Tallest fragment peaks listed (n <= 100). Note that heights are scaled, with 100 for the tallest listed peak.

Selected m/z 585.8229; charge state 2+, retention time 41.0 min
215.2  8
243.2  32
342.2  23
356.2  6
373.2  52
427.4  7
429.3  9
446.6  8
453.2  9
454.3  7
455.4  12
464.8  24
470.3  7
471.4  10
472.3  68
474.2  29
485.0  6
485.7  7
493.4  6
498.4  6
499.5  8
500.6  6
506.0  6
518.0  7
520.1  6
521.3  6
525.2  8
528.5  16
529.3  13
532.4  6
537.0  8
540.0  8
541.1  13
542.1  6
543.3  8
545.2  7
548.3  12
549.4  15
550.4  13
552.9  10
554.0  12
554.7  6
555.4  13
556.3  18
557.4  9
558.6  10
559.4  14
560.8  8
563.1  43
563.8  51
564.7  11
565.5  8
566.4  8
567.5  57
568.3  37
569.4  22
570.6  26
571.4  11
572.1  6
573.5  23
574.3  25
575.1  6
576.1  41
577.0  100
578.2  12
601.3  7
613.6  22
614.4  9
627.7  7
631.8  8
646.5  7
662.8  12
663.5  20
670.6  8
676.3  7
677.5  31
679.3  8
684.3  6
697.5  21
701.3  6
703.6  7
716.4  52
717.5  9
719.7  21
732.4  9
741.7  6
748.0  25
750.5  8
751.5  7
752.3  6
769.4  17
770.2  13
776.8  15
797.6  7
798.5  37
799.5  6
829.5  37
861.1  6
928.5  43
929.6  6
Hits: no peptide assigned

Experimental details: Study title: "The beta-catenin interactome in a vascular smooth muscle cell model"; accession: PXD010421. The sample analysed here came from Rattus norvegicus. Sample details: strain: A10 (ATCC CRL-1476); material: aortic vascular smooth muscle cells; medium: high glucose DMEM with 10% fetal bovine serum; treatment: rabbit serum control pull-down; extract: immunoprecipitate eluate. Digestion: trypsin. The instrument was LTQ Orbitrap Elite, and the fragmentation method was CID. Fragment m/z values are accurate only to about 0.5.